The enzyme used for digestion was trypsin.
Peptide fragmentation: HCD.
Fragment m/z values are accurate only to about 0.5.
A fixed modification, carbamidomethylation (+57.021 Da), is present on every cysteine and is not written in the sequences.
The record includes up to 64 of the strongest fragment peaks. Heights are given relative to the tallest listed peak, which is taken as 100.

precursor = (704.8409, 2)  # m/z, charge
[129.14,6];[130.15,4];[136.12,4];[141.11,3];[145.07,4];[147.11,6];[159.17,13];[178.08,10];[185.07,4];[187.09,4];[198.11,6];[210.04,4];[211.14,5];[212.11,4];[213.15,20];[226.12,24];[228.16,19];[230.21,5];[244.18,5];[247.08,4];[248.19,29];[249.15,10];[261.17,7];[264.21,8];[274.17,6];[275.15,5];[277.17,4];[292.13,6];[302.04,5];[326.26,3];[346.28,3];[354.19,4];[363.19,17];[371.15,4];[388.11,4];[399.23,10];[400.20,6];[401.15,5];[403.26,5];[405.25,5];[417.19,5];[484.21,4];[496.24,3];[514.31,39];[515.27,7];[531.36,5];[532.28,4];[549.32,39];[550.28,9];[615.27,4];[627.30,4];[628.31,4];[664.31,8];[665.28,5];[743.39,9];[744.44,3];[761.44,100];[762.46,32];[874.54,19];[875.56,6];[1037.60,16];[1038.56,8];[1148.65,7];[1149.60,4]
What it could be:
1. GSVQYLPDWDTK (confidence 99%)
Modified residues: none
Molecular formula: C64H93N15O21
Theoretical neutral mass: 1407.6670 Da
Error: +0.1 ppm
Intensity explained: 60%
Bond coverage: 10 of 11
Neutral mass: 1407.667 Da
Residues the ladder does not order: G1-S2
Assignments:
y1-18	129.14
imm. Y	136.12
b2	145.07
y1	147.11
imm. W	159.17
b3-18	226.12
y2-18	230.21
b3	244.18
y2	248.19
y3-17	346.28
b4-18	354.19
y3	363.19
y4-18	531.36
y4	549.32
y4 iso1	550.28
y5	664.31
y5 iso1	665.28
y6-18	743.39
y6	761.44
y6 iso1	762.46
y7	874.54
y7 iso1	875.56
y8	1037.60
y8 iso1	1038.56
y9-17	1148.65
y9-17 iso1	1149.60